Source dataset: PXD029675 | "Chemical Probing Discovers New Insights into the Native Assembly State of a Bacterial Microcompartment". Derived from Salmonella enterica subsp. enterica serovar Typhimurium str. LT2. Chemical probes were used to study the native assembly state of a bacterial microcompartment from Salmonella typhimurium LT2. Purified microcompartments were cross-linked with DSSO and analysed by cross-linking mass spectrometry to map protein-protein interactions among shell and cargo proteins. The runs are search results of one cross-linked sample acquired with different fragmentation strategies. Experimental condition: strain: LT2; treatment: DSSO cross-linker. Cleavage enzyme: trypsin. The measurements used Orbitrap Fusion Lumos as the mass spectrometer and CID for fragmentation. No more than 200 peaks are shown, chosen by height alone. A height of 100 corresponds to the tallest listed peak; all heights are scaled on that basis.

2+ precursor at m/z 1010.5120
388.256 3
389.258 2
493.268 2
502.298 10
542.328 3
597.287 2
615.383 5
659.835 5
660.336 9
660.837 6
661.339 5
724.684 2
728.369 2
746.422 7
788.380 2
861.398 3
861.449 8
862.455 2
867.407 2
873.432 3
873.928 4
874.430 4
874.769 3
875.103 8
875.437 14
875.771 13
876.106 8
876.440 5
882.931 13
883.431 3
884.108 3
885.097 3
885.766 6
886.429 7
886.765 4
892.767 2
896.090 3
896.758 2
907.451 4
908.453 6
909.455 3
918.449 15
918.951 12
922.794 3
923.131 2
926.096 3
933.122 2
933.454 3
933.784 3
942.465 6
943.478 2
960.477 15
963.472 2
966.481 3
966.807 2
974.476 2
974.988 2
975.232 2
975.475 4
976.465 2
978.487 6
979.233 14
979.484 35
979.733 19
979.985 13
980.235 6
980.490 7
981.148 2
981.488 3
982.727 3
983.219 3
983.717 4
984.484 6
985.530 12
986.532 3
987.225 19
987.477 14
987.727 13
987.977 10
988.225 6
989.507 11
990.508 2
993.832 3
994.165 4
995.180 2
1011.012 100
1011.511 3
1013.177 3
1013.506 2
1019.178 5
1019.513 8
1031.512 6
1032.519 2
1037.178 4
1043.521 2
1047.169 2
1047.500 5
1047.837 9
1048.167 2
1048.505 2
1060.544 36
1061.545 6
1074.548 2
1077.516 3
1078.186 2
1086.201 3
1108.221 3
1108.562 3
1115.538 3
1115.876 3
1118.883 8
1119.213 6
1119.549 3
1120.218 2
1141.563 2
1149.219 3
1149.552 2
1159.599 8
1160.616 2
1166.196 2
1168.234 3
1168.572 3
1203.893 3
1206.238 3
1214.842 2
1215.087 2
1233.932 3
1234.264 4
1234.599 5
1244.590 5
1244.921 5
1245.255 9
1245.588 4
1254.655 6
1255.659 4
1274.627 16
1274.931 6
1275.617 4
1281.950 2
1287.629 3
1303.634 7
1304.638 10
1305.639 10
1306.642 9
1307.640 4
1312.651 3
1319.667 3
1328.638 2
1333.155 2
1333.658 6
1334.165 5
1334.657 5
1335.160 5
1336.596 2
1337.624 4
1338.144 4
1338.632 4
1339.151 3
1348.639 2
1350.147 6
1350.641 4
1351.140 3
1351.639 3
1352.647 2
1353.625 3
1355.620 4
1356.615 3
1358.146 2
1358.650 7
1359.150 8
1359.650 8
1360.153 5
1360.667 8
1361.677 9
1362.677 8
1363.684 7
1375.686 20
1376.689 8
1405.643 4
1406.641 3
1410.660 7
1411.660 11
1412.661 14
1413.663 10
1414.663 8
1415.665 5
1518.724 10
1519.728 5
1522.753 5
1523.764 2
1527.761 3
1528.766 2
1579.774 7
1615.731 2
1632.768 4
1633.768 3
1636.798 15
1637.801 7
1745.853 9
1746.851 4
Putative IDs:
1. ALAQGGFTDVAQDMLNIQK (99%)
Modifications: none | Formula: C87H142N24O29S | Calculated monoisotopic mass: 2019.0095 Da | Cleavages seen: 14 of 18 | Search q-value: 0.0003 | Measured neutral mass: 2019.009 Da
Identified fragments:
  388.256 y_3+
  502.298 y_4+
  615.383 y_5+
  728.369 b_8-H2O+
  746.422 y_6+
  861.449 y_7+
  862.455 y_7+ M+1
  873.928 y_16-H2O++
  874.430 y_16-H2O++ M+1
  882.931 y_16++
  883.431 y_16++ M+1
  918.449 y_17++
  918.951 y_17++ M+1
  942.465 b_10-H2O+
  960.477 b_10+
  966.481 y_18-NH3++
  989.507 y_8+
  990.508 y_8+ M+1
  1013.506 b_11-H2O+
  1031.512 b_11+
  1032.519 b_11+ M+1
  1043.521 y_9-NH3+
  1060.544 y_9+
  1061.545 y_9+ M+1
  1141.563 b_12-H2O+
  1358.650 y_12-NH3+
  1359.650 y_12-NH3+ M+1
  1375.686 y_12+
  1376.689 y_12+ M+1
  1405.643 b_14+
  1406.641 b_14+ M+1
  1518.724 b_15+
  1519.728 b_15+ M+1
  1522.753 y_13+
  1523.764 y_13+ M+1
  1579.774 y_14+
  1615.731 b_16-NH3+
  1632.768 b_16+
  1633.768 b_16+ M+1
  1636.798 y_15+
  1637.801 y_15+ M+1
  1745.853 b_17+
  1746.851 b_17+ M+1